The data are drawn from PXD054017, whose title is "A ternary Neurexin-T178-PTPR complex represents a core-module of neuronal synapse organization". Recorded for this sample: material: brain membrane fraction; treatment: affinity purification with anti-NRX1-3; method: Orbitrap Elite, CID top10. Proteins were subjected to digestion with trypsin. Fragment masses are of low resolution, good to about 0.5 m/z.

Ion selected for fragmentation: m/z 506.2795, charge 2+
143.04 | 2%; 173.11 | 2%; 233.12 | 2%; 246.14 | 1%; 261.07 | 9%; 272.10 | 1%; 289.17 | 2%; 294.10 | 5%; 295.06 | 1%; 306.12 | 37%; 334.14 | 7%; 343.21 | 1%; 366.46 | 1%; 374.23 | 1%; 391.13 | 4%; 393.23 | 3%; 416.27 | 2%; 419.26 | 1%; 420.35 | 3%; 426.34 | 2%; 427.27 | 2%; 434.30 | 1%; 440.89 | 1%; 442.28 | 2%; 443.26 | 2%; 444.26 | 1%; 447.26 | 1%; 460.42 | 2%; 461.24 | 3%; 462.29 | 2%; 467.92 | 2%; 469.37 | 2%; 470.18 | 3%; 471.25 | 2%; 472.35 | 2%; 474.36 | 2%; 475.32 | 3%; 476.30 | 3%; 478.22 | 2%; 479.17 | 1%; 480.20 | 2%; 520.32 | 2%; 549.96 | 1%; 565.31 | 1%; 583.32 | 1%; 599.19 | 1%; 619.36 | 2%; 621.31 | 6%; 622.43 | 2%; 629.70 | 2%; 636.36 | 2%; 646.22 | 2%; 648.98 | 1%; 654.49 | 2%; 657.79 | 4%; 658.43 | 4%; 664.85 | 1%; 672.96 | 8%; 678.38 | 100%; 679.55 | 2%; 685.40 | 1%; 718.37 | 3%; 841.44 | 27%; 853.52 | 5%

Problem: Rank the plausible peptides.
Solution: [Carbamidomethyl]-IYGEVVFK (90%)

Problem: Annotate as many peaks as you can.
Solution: y2 +FK at 294.10; y3 +V at 393.23; y5 +EV at 621.31; y6 +G at 678.38; y7 +Y at 841.44; b2 +[Carbamidomethyl]-IY at 334.14; b3 +G at 391.13; b5 +EV at 619.36; b6 +V at 718.37; y4-NH3 at 475.32; a2 at 306.12; y5 iso1 at 622.43; y6 iso1 at 679.55

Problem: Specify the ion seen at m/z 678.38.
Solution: The signal at m/z 678.38 is annotated y6: the last 6 residues (GEVVFK), charge 1+.

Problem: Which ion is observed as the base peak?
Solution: The ion observed at m/z 678.38 is y6. It represents the last 6 residues (GEVVFK), charge 1+.

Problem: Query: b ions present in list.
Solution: b2, b3, b5 and b6.

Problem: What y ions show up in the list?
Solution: y2, y3, y5, y6 and y7.